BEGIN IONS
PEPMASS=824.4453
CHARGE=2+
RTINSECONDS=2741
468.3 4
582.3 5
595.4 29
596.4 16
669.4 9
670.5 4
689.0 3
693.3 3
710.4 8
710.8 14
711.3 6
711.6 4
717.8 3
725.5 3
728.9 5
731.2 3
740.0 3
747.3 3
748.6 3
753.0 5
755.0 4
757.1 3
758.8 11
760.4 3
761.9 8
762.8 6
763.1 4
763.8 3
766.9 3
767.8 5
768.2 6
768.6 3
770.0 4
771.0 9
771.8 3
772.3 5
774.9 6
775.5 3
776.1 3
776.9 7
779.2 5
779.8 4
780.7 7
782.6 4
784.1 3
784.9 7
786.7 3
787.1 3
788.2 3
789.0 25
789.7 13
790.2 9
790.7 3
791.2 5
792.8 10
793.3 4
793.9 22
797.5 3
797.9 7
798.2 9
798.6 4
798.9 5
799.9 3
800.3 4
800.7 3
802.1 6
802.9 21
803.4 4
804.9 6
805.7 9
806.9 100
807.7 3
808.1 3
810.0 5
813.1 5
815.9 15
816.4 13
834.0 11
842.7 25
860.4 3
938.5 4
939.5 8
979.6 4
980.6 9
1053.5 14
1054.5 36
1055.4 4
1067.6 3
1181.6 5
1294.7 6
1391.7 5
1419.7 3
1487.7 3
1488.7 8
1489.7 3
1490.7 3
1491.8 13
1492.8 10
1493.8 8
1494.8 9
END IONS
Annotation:
b1: 468.3
b2: 582.3
y3: 595.4
b3: 669.4
b3 M+1: 670.5
y4: 710.4
b4-H2O: 748.6
b6: 938.5
y7: 979.6
b7: 1053.5
Possible peptides:
#1 [+304.2071]-YNSPTADGSK[+304.2071] [0.55]
Neutral mass: 1646.876 Da

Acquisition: Species: Streptomyces formicae. Sample details: material: whole-cell biomass; medium: SFM agar; time: 5 days growth. The digestion used trypsin. Setup: Orbitrap Eclipse, CID. Expect fragment mass errors of up to 0.5 m/z.